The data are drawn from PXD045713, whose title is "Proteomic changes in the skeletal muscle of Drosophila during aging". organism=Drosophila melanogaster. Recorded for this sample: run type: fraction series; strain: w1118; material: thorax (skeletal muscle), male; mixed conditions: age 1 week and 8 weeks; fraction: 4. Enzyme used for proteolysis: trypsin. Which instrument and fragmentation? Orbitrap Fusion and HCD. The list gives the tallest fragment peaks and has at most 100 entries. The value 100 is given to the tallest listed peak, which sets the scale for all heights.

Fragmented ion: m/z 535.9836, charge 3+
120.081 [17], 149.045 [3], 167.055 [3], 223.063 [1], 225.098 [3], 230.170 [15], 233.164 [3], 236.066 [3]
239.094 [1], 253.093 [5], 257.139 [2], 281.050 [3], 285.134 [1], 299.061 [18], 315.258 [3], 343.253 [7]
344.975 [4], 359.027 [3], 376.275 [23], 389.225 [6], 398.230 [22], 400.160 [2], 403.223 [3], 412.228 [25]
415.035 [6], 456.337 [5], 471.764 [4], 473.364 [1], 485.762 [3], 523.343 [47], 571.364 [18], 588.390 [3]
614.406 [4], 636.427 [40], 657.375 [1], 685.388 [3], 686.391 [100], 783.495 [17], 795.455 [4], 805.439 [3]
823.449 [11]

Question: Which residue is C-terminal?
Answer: Lysine (K)

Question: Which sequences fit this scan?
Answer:
* (tmt)-AYYVPFLFK(tmt), strong, 90%

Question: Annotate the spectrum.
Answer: y(1) = 376.28, y(2) = 523.34, y(3) = 636.43, y(4) = 783.50, b(5) = 823.45, b(5)-H2O = 805.44, a(5) = 795.46, imm(F) = 120.08, cleaved tag = 230.17

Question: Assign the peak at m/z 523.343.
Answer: Peak at m/z 523.343, assigned y(2): the last 2 residues (FK), charge 1+.

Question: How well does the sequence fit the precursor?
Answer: We calculate m/z 535.9864, so the error is -5.1 ppm.

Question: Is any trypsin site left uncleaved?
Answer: Missed cleavages: none.

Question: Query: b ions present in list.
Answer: b5.